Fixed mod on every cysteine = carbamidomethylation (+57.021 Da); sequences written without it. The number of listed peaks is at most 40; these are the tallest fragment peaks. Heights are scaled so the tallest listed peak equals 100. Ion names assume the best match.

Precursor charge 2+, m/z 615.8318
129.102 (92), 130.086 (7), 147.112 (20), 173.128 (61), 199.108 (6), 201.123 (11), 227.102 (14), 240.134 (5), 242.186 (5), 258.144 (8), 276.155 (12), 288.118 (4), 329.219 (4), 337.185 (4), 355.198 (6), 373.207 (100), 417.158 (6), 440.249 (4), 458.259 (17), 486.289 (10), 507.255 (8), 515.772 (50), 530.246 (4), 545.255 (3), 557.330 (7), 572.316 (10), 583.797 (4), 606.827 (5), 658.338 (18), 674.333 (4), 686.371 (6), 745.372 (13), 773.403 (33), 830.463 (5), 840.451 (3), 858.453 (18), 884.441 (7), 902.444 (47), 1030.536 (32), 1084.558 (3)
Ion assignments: y1 = 147.112, y2 = 276.155, y3 = 373.207, y4 = 486.289, y5 = 557.330, y6 = 686.371, y7 = 773.403, y8 = 902.444, y9 = 1030.536, y9^2 = 515.772, y10^2 = 572.316, b2 = 201.123, b3 = 329.219, b4 = 458.259, b6 = 674.333, b7 = 745.372, b8 = 858.453, b10 = 1084.558, y1-18 = 129.102, y1-17 = 130.086, y2-18 = 258.144, y3-18 = 355.198, y8-18 = 884.441, y9-17^2 = 507.255, b4-18 = 440.249, b8-18 = 840.451, a2 = 173.128, a8 = 830.463, precursor-18^2 = 606.827, int(PE-28) = 199.108, int(PE) = 227.102, int(LK) = 242.186, int(SEA) = 288.118, int(ESEA) = 417.158
Candidates, best first:
1. SLKESEALPEK, high
Monoisotopic mass: 1229.6503 Da | Error: -1.0 ppm | Backbone bonds with an ion: 10 of 10 | Protein match: Caveolae-associated protein 1 (CAVIN1, Q6NZI2) | Residues: 171-181 | Species: Homo sapiens | Precursor neutral mass: 1229.649 Da | Stretches of unproven order: none

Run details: Sample source (organism): Homo sapiens. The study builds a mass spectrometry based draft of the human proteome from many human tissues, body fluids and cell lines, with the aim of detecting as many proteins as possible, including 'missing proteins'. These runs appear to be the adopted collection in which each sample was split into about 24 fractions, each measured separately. Proteolytic enzyme: trypsin. Which fragmentation method? HCD.